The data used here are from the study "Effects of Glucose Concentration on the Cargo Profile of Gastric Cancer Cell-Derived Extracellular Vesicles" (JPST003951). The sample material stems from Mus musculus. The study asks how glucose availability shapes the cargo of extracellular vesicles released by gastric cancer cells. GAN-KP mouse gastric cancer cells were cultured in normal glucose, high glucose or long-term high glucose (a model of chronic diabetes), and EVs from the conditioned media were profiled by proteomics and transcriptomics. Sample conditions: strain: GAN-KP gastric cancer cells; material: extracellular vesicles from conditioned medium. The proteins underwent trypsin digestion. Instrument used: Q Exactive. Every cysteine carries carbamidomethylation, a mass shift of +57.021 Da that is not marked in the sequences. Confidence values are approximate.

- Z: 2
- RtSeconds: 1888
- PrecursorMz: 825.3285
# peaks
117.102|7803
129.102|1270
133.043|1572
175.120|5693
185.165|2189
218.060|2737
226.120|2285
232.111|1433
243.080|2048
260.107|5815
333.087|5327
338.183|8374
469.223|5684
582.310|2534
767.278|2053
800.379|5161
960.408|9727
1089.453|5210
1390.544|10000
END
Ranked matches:
1. VCGDEECSMLMYR, very high, 99%
Elemental formula: C65H104N18O24S4; Theoretical neutral mass: 1648.6354 Da; Mass error: +4.3 ppm; Backbone bonds with an ion: 8 of 12; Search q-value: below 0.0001; From protein: Transport and Golgi organization protein 1 homolog (Mia3, Q8BI84); Organism: Mus musculus; Neutral mass: 1648.642 Da
Fragment matches: {"y(1)": 175.120, "y(2)": 338.183, "y(3)": 469.223, "y(4)": 582.310, "y(6)": 800.379, "y(7)": 960.408, "y(8)": 1089.453, "y(11)": 1390.544, "b(2)": 260.107, "y(12)-NH3 2+": 767.278, "a(2)": 232.111, "int. CG": 218.060, "int. CGD": 333.087, "imm. C(cam)": 133.043}